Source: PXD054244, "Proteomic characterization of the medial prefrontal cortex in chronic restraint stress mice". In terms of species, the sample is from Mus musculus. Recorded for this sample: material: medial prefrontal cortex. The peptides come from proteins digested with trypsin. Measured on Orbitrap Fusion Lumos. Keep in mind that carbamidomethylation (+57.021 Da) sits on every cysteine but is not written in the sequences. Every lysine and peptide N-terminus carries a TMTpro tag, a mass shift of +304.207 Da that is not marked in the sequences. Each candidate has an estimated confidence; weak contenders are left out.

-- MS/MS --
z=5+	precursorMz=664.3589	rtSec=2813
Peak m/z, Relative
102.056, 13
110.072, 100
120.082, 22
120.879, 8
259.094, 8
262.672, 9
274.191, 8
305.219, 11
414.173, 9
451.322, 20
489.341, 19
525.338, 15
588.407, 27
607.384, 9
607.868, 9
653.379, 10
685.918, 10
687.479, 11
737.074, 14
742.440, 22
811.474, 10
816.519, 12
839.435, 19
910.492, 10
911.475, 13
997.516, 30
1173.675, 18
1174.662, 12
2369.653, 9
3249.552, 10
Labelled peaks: 274.191 = y2 | 262.672 = y4(2+) | 653.379 = y5 | 839.435 = y7 | 910.492 = y8 | 997.516 = y9 | 489.341 = b2 | 588.407 = b3 | 687.479 = b4 | 816.519 = b5 | 607.384 = b8(2+) | 742.440 = b11(2+) | 259.094 = internal EE | 102.056 = immonium E | 110.072 = immonium H | 120.082 = immonium F | 305.219 = tag ion
Hits:
1) LAVVEFHLGVNHIDTEELSAGEEHLVR (prob. 90%)
Calculated monoisotopic mass: 3316.7376 Da; Mass error: +6.2 ppm; Protein: KIF-binding protein (Kifbp, Q6ZPU9); Location: 90-116; Taxon: Mus musculus